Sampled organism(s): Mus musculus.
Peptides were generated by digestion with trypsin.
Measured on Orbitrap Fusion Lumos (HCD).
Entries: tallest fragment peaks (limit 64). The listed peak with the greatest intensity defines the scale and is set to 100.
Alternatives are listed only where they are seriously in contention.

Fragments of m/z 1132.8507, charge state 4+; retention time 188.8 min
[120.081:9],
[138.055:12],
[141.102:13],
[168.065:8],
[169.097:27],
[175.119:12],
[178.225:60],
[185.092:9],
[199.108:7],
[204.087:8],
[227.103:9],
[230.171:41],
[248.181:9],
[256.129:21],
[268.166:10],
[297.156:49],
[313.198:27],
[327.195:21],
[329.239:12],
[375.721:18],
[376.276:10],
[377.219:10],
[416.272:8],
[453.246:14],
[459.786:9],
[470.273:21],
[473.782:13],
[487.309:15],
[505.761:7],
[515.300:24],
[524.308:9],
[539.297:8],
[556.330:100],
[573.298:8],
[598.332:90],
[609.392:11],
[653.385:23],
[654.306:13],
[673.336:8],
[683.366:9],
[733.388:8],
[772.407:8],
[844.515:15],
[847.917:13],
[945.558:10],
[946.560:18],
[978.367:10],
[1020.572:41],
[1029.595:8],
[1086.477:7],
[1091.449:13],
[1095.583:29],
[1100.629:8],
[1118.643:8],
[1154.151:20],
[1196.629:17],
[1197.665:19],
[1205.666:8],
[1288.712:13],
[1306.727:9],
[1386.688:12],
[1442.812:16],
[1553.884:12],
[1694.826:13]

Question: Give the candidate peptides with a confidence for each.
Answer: (tmt)-VSAS(ph)PPPVTASTPAQFTSVSPAVPEFLK(tmt)TPLTADQPPTR
Certainty: almost certain, 99%

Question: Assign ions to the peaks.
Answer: F immonium = 120.08, internal-PA-CO = 141.10, internal-PA = 169.10, y1 = 175.12, internal-SP = 185.09, internal-TP = 199.11, internal-PE = 227.10, intact tag = 230.17, internal-SPA = 256.13, internal-PAV = 268.17, internal-PAQ = 297.16, b1 = 329.24, b2 = 416.27, y4-NH3 = 453.25, y4 = 470.27, b3 = 487.31, y13+++ = 556.33, y5 = 598.33, b5-H3PO4 = 653.39, b4 = 654.31, internal-PEFLK(tmt) = 844.52, internal-PEFLK(tmt)T = 945.56, b8-H3PO4 = 946.56, y16++ = 1020.57, y10 = 1095.58, b10-H3PO4 = 1118.64, y19++ = 1154.15, y11 = 1196.63, y20++ = 1197.67, b11-H3PO4 = 1205.67, b12-H3PO4 = 1306.73, b12-H2O = 1386.69, y12 = 1553.88

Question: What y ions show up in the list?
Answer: y1, y4, y5, y10, y11, y12, y13, y16, y19 and y20.

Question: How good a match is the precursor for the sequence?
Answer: Computed m/z 1132.8500, giving +0.6 ppm error.

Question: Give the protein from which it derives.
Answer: Myocardin-related transcription factor B (Mrtfb, P59759), residues 206 to 244.

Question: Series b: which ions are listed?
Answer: b1, b2, b3 and b4.